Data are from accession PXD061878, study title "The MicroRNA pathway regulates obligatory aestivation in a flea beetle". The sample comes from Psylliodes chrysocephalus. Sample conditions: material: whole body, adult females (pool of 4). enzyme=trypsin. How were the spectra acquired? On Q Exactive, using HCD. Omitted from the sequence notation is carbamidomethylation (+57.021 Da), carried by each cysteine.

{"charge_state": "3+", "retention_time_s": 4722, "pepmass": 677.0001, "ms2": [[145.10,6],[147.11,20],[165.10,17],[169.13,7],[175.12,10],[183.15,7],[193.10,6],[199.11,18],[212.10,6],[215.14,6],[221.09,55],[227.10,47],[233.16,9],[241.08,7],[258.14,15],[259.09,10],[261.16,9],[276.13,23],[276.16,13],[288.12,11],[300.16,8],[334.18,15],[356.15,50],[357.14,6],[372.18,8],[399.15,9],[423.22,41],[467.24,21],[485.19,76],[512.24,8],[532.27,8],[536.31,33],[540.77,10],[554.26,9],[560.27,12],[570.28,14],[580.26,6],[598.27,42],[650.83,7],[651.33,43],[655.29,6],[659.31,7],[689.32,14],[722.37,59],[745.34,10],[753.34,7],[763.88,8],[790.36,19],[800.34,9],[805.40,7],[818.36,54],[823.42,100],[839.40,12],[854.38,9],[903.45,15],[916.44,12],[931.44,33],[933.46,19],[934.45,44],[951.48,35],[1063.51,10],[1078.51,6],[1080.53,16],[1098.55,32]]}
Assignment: YGLPEEEIFQTADLFEK (almost certain)
Modifications: none | Formula: C94H137N19O31 | Theoretical neutral mass: 2027.9728 Da | Cleavages seen: 15 of 16 | Taxon: Psylliodes chrysocephalus | Neutral mass: 2027.978 Da | Residues whose order the peaks leave open: P4-E5
Peak identities:
147.11	y1
276.16	y2
423.22	y3
536.31	y4
651.33	y5
722.37	y6
823.42	y7
951.48	y8
1098.55	y9
933.46	y16^2+
221.09	b2
334.18	b3
560.27	b5
689.32	b6
818.36	b7
931.44	b8
1078.51	b9
258.14	y2-18
934.45	y8-17
467.24	y8-18^2+
1080.53	y9-18
540.77	y9-18^2+
839.40	y14-18^2+
800.34	b7-18
193.10	a2
532.27	a5
790.36	a7
903.45	a8
199.11	internal PE-28
227.10	internal PE
233.16	internal IF-28
261.16	internal IF
276.13	internal FQ
288.12	internal TAD
300.16	internal ADL
356.15	internal PEE
372.18	internal EEI
485.19	internal PEEE
598.27	internal PEEEI
745.34	internal PEEEIF